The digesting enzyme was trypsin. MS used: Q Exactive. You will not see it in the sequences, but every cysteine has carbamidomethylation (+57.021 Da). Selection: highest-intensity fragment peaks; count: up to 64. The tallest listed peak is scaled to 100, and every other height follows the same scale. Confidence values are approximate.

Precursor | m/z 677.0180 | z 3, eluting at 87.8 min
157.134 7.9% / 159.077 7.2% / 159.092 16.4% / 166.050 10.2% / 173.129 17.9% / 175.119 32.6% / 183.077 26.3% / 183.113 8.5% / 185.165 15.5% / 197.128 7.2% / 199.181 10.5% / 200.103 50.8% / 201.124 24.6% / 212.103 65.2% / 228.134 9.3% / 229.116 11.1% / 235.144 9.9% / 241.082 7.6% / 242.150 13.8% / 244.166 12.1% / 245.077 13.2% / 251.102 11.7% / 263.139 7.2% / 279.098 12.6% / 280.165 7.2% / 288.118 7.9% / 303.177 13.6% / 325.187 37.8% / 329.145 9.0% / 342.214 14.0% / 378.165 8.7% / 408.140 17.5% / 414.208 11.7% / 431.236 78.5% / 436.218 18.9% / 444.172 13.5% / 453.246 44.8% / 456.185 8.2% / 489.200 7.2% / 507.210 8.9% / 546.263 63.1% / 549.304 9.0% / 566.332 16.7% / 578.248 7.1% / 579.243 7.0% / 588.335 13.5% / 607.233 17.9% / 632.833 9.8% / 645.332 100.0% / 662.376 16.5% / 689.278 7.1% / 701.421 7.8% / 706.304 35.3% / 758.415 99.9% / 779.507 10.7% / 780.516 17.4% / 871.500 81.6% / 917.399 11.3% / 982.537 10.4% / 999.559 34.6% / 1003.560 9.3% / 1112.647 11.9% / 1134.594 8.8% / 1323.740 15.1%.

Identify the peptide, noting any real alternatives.
AQEDYVPNLQLLVDQGAR (confidence 0.99)

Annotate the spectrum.
175.119 y1 | 303.177 y3 | 431.236 y4 | 546.263 y5 | 645.332 y6 | 758.415 y7 | 871.500 y8 | 999.559 y9 | 1112.647 y10 | 1323.740 y12 | 662.376 y12^2+ | 200.103 b2 | 329.145 b3 | 444.172 b4 | 607.233 b5 | 706.304 b6 | 917.399 b8 | 414.208 y4-17 | 982.537 y9-17 | 183.077 b2-17 | 689.278 b6-17 | 579.243 a5 | 197.128 internal VP | 212.103 internal PN | 228.134 internal NL | 235.144 internal YV-28 | 242.150 internal LQ | 245.077 internal ED | 251.102 internal DY-28 | 263.139 internal YV | 279.098 internal DY | 325.187 internal PNL | 378.165 internal DYV | 408.140 internal EDY | 453.246 internal PNLQ | 507.210 internal EDYV | 566.332 internal PNLQL